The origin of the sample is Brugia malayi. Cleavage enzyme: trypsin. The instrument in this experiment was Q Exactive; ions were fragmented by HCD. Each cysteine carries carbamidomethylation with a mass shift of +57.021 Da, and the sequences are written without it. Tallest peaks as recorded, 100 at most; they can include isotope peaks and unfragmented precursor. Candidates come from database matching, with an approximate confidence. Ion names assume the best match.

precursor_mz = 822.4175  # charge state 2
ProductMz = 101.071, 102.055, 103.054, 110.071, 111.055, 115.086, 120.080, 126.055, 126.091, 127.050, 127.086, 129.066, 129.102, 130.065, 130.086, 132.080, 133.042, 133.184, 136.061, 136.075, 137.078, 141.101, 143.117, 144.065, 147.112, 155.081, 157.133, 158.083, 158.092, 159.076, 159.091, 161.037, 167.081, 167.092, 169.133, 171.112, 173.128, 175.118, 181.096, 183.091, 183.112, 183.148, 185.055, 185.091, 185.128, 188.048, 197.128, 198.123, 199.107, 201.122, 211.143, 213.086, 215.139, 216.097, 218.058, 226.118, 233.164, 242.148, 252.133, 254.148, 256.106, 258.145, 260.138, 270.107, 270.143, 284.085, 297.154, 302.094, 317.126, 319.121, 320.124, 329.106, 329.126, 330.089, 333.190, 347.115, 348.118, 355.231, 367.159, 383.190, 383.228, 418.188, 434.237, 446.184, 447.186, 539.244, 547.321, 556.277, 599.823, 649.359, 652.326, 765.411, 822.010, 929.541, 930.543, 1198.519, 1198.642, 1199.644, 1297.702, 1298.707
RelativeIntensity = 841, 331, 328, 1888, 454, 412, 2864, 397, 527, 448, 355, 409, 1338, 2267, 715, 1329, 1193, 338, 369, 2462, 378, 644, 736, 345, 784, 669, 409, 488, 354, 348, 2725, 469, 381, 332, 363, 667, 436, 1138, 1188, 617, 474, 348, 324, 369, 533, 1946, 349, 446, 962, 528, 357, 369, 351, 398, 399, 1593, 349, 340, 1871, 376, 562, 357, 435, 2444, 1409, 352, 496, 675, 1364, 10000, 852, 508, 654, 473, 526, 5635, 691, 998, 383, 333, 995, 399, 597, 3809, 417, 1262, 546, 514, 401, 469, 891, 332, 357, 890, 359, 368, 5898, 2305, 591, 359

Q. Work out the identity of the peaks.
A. y1 +K at 147.11; y2 +W at 333.19; y3 +T at 434.24; y4 +L at 547.32; y8 at 929.54; y11 +PGD at 1198.64; y11++ at 599.82; y12 +V at 1297.70; y12++ at 649.36; b2 +CW at 347.12; b3 +V at 446.18; y1-H2O at 129.10; y1-NH3 at 130.09; b2-H2O at 329.11; a1 at 133.04; a2 at 319.12; a3 at 418.19; int. PTA-H2O at 252.13; int. VPG at 254.15; int. PGD at 270.11; int. PTA at 270.14; int. PGDP at 367.16; int. PTAI at 383.23; int. PGDPTA at 539.24; Imm-W at 159.09; a2 M+1 at 320.12; b2 M+1 at 348.12; b3 M+1 at 447.19; y8 M+1 at 930.54; y11 M+1 at 1199.64; y12 M+1 at 1298.71

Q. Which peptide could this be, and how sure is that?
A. CWVPGDPTAILTWK
Conf.: very strong, 99%
Not ruled out: n/a

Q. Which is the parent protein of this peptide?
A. UNC-52/Perlecan, putative (Bm8494, A0A4E9FES7), residues 1342 to 1355; it is shared, with other genes numbering 1.

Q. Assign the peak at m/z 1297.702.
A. The signal at m/z 1297.702 corresponds to y12, namely the last 12 residues (VPGDPTAILTWK), charge 1+.